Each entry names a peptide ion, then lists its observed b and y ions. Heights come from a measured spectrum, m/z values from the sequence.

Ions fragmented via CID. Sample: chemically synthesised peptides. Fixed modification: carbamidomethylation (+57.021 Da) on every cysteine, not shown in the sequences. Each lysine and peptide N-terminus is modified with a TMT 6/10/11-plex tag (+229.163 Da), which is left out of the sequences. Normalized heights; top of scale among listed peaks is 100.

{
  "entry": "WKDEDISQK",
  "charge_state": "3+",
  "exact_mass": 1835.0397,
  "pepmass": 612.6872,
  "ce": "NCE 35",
  "mzs": [376.276,387.257,416.250,444.771,504.334,566.806,591.366,623.348,666.864,704.450,710.906,730.893,819.477,888.534,948.520,1063.547,1132.604,1245.688],
  "intensities": [8,2,3,79,6,100,17,5,6,42,5,5,7,2,18,2,2,1],
  "annotation": ["y1","b2++","b1","b3++","y2","b5++","y3","b6++","b7++","y4","y8++","b8++","y5","b3","y6","y7","b5","b6"]
}

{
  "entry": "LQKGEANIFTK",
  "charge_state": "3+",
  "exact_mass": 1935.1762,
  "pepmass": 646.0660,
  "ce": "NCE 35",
  "mzs": [343.254,376.276,414.789,443.300,471.313,477.323,507.821,543.340,600.361,624.392,656.903,730.437,733.443,737.476,780.961,797.472,828.571,851.519,922.556,1014.635,1051.599,1108.620,1199.715,1312.799],
  "intensities": [6,9,6,6,4,21,43,15,100,46,31,24,8,9,11,18,1,10,14,1,2,3,1,1],
  "annotation": ["b1","y1","b3++","b4++","b2","y2","b5++","b6++","b7++","y3","b8++","b9++","y9++","y4","b10++","y10++","b3","y5","y6","b5","y7","y8","b7","b8"]
}

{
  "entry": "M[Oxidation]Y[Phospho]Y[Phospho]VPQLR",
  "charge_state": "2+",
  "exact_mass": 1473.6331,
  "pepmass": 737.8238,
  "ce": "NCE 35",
  "mzs": [288.203,377.206,416.262,513.314,549.725,612.383,620.235,855.412,863.265,962.333,1059.386,1098.442,1187.445,1300.529],
  "intensities": [44,8,3,100,1,7,3,5,7,73,2,13,34,17],
  "annotation": ["y2","b1","y3","y4","y7++","y5","b2","y6","b3","b4","b5","y7","b6","b7"]
}

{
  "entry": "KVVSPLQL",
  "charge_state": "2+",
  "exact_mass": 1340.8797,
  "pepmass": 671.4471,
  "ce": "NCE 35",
  "mzs": [260.160,373.245,470.297,485.328,541.871,557.329,587.428,605.900,656.398,686.497,755.466,785.565,872.597,1082.734],
  "intensities": [5,1,22,7,100,12,19,63,2,15,1,40,57,33],
  "annotation": ["y2","y3","y4","b5++","b6++","y5","b1","b7++","y6","b2","y7","b3","b4","b6"]
}

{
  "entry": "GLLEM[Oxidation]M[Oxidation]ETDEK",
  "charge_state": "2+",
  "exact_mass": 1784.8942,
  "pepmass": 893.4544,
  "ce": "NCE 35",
  "mzs": [505.318,642.402,721.393,1281.590],
  "intensities": [100,25,25,50],
  "annotation": ["y2","b4","y4","b9"]
}

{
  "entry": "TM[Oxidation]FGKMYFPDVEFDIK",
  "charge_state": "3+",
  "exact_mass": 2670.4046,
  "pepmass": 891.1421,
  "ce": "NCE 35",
  "mzs": [331.218,376.276,440.753,478.253,489.360,490.287,520.304,585.824,596.327,604.387,625.322,667.356,669.861,682.343,740.890,751.455,789.417,846.930,880.498,896.464,960.986,979.566,995.542,1024.052,1034.520,1039.601,1092.033,1094.593,1097.587,1148.575,1170.642,1191.646,1333.705,1338.714,1480.773,1501.778,1632.818],
  "intensities": [4,18,2,2,63,14,3,6,7,13,2,21,3,3,63,24,5,100,12,3,22,57,3,4,6,2,66,7,8,9,4,62,2,12,5,4,2],
  "annotation": ["b1","y1","y5++","b2","y2","y6++","b5++","b6++","y8++","y3","b3","b7++","y9++","b4","b8++","y4","b9++","b10++","y5","b11++","b12++","y6","y12++","y13++","b13++","b5","b14++","y7","y14++","b15++","b6","y8","b7","y9","b8","y10","y11"]
}

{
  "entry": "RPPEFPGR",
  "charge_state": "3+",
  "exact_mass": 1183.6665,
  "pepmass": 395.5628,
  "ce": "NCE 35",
  "mzs": [165.100,175.119,193.639,232.140,238.634,290.692,329.193,351.682,355.213,400.208,428.748,476.262,477.274,505.785,605.304,702.357,799.410,856.488],
  "intensities": [6,17,4,5,2,3,54,9,74,7,42,47,21,100,4,4,7,1],
  "annotation": ["y3++","y1","b1++","y2","y4++","b3++","y3","y6++","b4++","y7++","b5++","y4","b6++","b7++","y5","y6","y7","b5"]
}

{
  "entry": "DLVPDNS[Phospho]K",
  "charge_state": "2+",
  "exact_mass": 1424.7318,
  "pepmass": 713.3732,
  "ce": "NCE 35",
  "mzs": [345.197,376.276,386.676,458.281,484.736,541.278,543.274,557.350,654.402,657.317,769.429,772.344,869.397,883.472,968.465,1050.471,1081.549],
  "intensities": [9,30,1,19,2,1,2,100,4,28,41,22,52,11,2,2,6],
  "annotation": ["b1","y1","y4++","b2","y6++","y7++","y2","b3","b4","y3","b5","y4","y5","b6","y6","b7","y7"]
}

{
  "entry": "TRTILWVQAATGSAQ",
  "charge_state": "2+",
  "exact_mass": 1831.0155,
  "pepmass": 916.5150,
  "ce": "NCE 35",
  "mzs": [331.218,362.167,463.215,487.319,534.252,550.345,588.367,605.289,614.374,649.893,685.411,701.451,733.348,735.935,751.410,764.446,807.962,814.535,832.416,843.480,1000.614,1018.495,1099.682,1131.579,1227.741,1298.778,1369.815,1470.863,1501.812,1527.885,1614.917,1685.954],
  "intensities": [1,2,9,4,8,6,4,5,31,44,34,13,11,49,9,100,54,85,11,80,42,4,50,1,30,23,31,10,2,4,3,4],
  "annotation": ["b1","y4","y5","b2","y6","b7++","b3","y7","b8++","b9++","b10++","b4","y8","b11++","y14++","b12++","b13++","b5","y9","b14++","b6","y10","b7","y11","b8","b9","b10","b11","y14","b12","b13","b14"]
}

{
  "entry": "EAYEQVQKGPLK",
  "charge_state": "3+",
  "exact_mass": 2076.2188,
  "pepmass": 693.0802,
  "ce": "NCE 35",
  "mzs": [359.213,376.276,430.250,489.360,500.850,564.879,586.413,593.313,614.413,643.434,678.442,717.903,722.356,742.964,746.414,794.940,824.495,850.414,851.482,860.014,949.483,1000.692,1077.541,1128.750,1227.819,1491.821],
  "intensities": [24,32,16,5,21,47,45,18,42,89,55,100,34,21,76,5,32,29,47,84,24,16,21,5,5,3],
  "annotation": ["b1","y1","b2","y2","y5++","y6++","y3","b3","y7++","y4","y8++","b8++","b4","y9++","b9++","b10++","y10++","b5","b11++","y11++","b6","y5","b7","y6","y7","b9"]
}